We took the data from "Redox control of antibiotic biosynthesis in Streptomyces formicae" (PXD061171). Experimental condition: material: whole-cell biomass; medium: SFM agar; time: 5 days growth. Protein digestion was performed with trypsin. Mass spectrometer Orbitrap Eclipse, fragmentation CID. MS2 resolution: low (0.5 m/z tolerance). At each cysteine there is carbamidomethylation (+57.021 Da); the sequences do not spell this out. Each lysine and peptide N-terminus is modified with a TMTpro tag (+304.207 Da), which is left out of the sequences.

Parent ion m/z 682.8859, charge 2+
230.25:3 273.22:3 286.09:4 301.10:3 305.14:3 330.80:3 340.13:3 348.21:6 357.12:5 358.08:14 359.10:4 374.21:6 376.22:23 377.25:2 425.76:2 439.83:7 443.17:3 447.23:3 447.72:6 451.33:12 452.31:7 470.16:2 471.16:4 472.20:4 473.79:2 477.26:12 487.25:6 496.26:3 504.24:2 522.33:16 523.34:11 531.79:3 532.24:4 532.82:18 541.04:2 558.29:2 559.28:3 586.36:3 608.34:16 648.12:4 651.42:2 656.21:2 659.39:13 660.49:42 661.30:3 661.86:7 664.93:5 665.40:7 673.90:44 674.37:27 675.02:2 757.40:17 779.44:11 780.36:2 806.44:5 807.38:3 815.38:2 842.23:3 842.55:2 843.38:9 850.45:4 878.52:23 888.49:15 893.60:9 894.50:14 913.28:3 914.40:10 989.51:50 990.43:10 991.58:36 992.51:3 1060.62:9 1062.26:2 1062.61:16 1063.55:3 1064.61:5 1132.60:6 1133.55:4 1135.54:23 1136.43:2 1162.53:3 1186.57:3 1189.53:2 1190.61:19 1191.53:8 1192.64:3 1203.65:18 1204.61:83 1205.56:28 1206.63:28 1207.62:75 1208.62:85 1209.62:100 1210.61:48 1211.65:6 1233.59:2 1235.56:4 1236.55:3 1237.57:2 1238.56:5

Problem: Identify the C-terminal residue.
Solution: Arginine, i.e. R.

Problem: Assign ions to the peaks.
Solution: y3 +AQR (374.21), y4 +I (487.25), y5 +V (586.36), y7 +GN (757.40), y8 +M (888.49), y9 +T (989.51), b1 +A (376.22), b2 +T (477.26), b3 +M (608.34), b4 +G (665.40), b5 +N (779.44), b6 +V (878.52), b7 +I (991.58), b8 +A (1062.61), b9 +Q (1190.61), a1 (348.21), a6 (850.45), p-H2O^2 (673.90), b1 13C (377.25), b5 13C (780.36), y9 13C (990.43), b7 13C (992.51), b8 13C (1063.55), b9 13C (1191.53)

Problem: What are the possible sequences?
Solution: ATMGNVIAQR
Est. probability: 0.99